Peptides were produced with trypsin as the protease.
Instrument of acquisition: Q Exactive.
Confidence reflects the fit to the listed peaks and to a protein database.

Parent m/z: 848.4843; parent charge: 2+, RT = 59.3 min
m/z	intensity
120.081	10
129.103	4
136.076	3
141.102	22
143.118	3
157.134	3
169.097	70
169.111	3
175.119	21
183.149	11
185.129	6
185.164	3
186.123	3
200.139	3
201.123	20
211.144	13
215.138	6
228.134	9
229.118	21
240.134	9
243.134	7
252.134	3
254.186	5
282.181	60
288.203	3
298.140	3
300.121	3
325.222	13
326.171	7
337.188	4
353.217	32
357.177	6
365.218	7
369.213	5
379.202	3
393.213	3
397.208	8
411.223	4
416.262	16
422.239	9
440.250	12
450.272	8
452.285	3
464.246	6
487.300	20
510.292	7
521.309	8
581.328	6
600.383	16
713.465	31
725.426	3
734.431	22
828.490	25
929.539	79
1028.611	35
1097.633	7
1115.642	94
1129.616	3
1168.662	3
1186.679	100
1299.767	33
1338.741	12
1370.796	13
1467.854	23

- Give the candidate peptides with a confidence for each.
  VEPALASVTDILAGALR
Probability correct: 99%
Other contenders: none found

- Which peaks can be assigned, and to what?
  141.10 (int(PA-CO)), 157.13 (int(AL-CO)), 169.10 (int(PA)), 175.12 (y1), 185.13 (int(AL)), 201.12 (a2), 229.12 (b2), 282.18 (int(PAL)), 288.20 (y2), 298.14 (int(EPA)), 326.17 (b3), 353.22 (int(PALA)), 369.21 (a4), 397.21 (b4), 411.22 (int(EPAL)), 416.26 (y4), 440.25 (int(PALAS)), 487.30 (y5), 510.29 (b5), 581.33 (b6), 600.38 (y6), 713.47 (y7), 725.43 (y15-H2O²⁺), 734.43 (y15²⁺), 828.49 (y8), 929.54 (y9), 1028.61 (y10), 1097.63 (y11-H2O), 1115.64 (y11), 1168.66 (y12-H2O), 1186.68 (y12), 1299.77 (y13), 1370.80 (y14), 1467.85 (y15)

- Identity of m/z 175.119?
  m/z 175.119 is assigned as y1, that is, the last residue (R), charge 1+.

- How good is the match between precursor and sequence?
  Calculated m/z 848.4856 implies an error of -1.6 ppm.